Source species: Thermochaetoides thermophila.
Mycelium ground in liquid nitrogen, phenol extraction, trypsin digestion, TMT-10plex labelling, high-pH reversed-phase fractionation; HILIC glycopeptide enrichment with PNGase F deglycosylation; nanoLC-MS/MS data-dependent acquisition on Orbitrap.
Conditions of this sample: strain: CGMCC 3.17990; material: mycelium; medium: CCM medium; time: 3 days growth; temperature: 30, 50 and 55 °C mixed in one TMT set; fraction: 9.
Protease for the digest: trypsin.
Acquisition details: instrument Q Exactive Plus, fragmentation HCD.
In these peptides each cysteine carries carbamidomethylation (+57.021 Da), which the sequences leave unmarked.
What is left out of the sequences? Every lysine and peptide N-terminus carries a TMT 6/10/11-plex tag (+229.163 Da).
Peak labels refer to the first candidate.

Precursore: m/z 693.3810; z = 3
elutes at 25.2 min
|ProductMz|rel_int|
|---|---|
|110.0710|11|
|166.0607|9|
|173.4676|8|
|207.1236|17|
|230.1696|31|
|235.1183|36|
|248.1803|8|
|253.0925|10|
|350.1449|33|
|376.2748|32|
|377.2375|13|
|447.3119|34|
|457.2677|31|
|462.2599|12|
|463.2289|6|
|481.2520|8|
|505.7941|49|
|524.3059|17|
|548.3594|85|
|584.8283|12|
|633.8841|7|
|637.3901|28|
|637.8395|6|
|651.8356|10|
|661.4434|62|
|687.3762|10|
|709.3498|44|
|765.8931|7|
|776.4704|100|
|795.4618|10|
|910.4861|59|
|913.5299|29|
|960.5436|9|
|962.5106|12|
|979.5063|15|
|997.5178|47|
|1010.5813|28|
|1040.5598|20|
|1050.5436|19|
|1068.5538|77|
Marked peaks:
376.27 → y1+
447.31 → y2+
548.36 → y3+
661.44 → y4+
776.47 → y5+
913.53 → y6+
457.27 → y6++
1010.58 → y7+
505.79 → y7++
584.83 → y9++
481.25 → y12+++
377.24 → b1+
524.31 → b2+
637.39 → b3+
795.46 → b5+
910.49 → b6+
997.52 → b7+
1068.55 → b8+
651.84 → b10++
709.35 → b11++
765.89 → b12++
979.51 → b7-H2O+
1050.54 → b8-H2O+
1040.56 → a8+
687.38 → prec-H2O+++
207.12 → internal PH-CO
235.12 → internal PH
253.09 → internal HD
350.14 → internal PHD
463.23 → internal PHDI
110.07 → immonium H
230.17 → intact tag
Best hit: FFLGTDSAPHDITAK (prob. 99%)
Theoretical neutral mass: 2077.1250 Da | Precursor mass error: -1.8 ppm | Matched intensity: 93% | Bond coverage: 13 of 14 | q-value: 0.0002 | Source protein: dihydroorotase (CTHT_0063400, G0SED9) | Taxon: Chaetomium thermophilum | Precursor neutral mass: 2077.121 Da